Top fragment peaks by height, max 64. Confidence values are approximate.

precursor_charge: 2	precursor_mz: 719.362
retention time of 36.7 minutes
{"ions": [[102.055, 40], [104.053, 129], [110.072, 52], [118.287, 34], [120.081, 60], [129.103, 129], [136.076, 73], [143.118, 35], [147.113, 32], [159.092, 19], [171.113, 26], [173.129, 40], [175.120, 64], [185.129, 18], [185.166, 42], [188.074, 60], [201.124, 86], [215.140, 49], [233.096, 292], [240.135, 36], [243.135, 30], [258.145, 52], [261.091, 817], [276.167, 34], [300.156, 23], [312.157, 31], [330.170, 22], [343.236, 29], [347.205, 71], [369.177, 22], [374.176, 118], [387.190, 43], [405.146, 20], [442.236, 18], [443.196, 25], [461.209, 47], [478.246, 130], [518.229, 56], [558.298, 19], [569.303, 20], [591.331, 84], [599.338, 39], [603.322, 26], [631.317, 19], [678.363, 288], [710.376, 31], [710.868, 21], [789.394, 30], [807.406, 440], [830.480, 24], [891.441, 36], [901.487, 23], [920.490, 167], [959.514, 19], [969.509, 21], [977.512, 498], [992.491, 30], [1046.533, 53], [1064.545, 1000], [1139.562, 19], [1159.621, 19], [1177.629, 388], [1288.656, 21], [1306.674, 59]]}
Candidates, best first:
1. MEISGLESIMATR | 0.99
Elemental formula: C59H104N16O21S2
Calculated mass: 1436.7003 Da
Share of listed intensity explained: 85%
Neutral mass: 1436.709 Da
Residues whose order the peaks leave open: none
Matched peaks: 175.120 = y1, 276.167 = y2, 347.205 = y3, 478.246 = y4, 591.331 = y5, 678.363 = y6, 807.406 = y7, 920.490 = y8, 977.512 = y9, 1064.545 = y10, 1177.629 = y11, 1306.674 = y12, 261.091 = b2, 374.176 = b3, 461.209 = b4, 518.229 = b5, 631.317 = b6, 789.394 = y7-H2O, 1046.533 = y10-H2O, 1159.621 = y11-H2O, 1288.656 = y12-H2O, 443.196 = b4-H2O, 233.096 = a2, 603.322 = a6, 143.118 = internal GL-CO, 171.113 = internal GL, 173.129 = internal IS-CO, 201.124 = internal IS, 215.140 = internal EI-CO, 240.135 = internal ISG-H2O, 243.135 = internal EI, 258.145 = internal ISG, 300.156 = internal GLE, 387.190 = internal EISG, 102.055 = imm(E), 104.053 = imm(M)

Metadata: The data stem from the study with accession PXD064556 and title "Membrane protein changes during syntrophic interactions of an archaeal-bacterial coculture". The study covers Nitratidesulfovibrio vulgaris str. Hildenborough and Methanococcus maripaludis S2. Sample conditions: material: whole cells; medium: CCMA medium, anaerobic, 37 °C; time: stationary phase. Peptides were generated by digestion with trypsin. Recorded with HCD fragmentation (instrument: Orbitrap Exploris 480).